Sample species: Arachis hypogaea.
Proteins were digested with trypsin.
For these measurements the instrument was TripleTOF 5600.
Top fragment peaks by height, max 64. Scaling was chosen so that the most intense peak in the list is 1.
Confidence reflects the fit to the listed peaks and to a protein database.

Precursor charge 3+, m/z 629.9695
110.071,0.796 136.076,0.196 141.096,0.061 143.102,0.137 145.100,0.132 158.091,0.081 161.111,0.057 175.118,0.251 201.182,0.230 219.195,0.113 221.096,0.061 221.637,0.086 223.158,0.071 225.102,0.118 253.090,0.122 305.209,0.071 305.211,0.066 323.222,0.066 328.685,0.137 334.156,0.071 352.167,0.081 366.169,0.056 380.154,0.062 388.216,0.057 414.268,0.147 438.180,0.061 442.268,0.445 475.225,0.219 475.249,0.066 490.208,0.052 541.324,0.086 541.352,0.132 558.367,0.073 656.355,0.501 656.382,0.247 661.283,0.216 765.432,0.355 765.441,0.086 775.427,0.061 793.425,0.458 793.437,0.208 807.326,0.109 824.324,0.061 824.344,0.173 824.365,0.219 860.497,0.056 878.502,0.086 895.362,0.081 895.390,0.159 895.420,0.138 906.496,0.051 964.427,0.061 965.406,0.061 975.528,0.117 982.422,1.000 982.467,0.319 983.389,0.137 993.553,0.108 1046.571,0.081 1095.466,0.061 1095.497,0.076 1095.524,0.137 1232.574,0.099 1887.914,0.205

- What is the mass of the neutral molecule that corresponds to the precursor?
  Neutral mass = 3 × (m/z − 1.00728) = 1886.887 Da.

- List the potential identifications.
  1) [iTRAQ8plex]-HVDHISAYGEGNER - near certain

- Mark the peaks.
  y(1) = 175.118 | y(4) = 475.225 | y(6) = 661.283 | y(7) = 824.344 | y(8) = 895.390 | y(9) = 982.422 | y(10) = 1095.497 | y(11) = 1232.574 | b(1) = 442.268 | b(1)(2+) = 221.637 | b(3) = 656.355 | b(3)(2+) = 328.685 | b(4) = 793.425 | b(5) = 906.496 | b(6) = 993.553 | y(1)-NH3 = 158.091 | y(7)-NH3 = 807.326 | y(9)-H2O = 964.427 | y(9)-NH3 = 965.406 | b(4)-H2O = 775.427 | b(4)-H2O(2+) = 388.216 | b(6)-H2O = 975.528 | b(7)-H2O = 1046.571 | a(1) = 414.268 | a(5) = 878.502 | precursor = 1887.914 | internal DH = 253.090 | immonium H = 110.071 | immonium Y = 136.076 | tag ion = 305.211

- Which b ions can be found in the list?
  b1, b3, b4, b5 and b6.